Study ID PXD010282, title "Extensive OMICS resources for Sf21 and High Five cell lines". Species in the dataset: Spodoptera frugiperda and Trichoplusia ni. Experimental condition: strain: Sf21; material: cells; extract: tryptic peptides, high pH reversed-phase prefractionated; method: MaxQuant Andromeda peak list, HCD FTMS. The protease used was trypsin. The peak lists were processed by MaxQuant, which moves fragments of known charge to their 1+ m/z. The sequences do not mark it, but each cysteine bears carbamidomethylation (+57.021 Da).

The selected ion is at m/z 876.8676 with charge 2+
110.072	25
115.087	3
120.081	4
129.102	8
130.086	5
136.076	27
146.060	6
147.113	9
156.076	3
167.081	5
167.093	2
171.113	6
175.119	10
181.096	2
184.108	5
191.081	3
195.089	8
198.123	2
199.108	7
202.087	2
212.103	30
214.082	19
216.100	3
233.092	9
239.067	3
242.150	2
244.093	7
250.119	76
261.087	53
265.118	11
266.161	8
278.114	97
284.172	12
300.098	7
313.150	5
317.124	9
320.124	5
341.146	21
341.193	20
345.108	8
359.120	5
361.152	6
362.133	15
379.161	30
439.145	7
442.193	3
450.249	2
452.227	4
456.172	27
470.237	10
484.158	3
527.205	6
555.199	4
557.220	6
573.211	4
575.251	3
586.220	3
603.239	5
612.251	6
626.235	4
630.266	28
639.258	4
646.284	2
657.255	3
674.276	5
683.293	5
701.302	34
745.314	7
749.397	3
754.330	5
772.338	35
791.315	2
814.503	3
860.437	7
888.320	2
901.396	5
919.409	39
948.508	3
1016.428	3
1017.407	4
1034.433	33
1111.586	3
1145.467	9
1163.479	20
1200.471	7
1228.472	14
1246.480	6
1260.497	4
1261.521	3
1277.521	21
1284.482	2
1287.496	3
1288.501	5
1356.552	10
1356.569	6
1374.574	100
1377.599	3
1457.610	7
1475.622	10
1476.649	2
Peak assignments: 110.072 [imm(H)] | 120.081 [imm(F)] | 129.102 [y_1-18] | 130.086 [y_1-17] | 136.076 [imm(Y)] | 147.113 [y_1] | 167.093 [GH-28 internal] | 171.113 [TP-28 internal] | 181.096 [TP-18 internal] | 184.108 [PN-28 internal] | 195.089 [GH internal] | 199.108 [TP internal] | 212.103 [PN internal] | 216.100 [NE-28 internal] | 244.093 [NE internal] | 250.119 [a_2] | 261.087 [b_2-17] | 265.118 [YT internal] | 266.161 [y_2-18] | 278.114 [b_2] | 284.172 [y_2] | 313.150 [TPN internal] | 341.146 [PNE internal] | 341.193 [y_3] | 359.120 [NED internal] | 361.152 [b_3-18] | 362.133 [b_3-17] | 379.161 [b_3] | 442.193 [TPNE internal] | 452.227 [y_4-18] | 456.172 [PNED internal] | 470.237 [y_4] | 484.158 [CEGH internal] | 603.239 [PNEDF internal] | 612.251 [y_5-18] | 630.266 [y_5] | 639.258 [y_11(2+)] | 674.276 [PNEDFA internal] | 683.293 [y_6-18] | 701.302 [y_6] | 754.330 [y_7-18] | 772.338 [y_7] | 901.396 [y_8-18] | 919.409 [y_8] | 1016.428 [y_9-18] | 1017.407 [y_9-17] | 1034.433 [y_9] | 1145.467 [y_10-18] | 1163.479 [y_10] | 1260.497 [y_11-17] | 1277.521 [y_11] | 1356.569 [y_12-18] | 1374.574 [y_12] | 1457.610 [y_13-18] | 1475.622 [y_13]
Best hit: NYTPNEDFAACEGHK, 99%
Elemental formula: C74H105N21O27S
Theoretical neutral mass: 1751.7209 Da
Share of listed intensity explained: 81%
Bond coverage: 13 of 14
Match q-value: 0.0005
Precursor neutral mass: 1751.721 Da
Stretches of unproven order: N1-Y2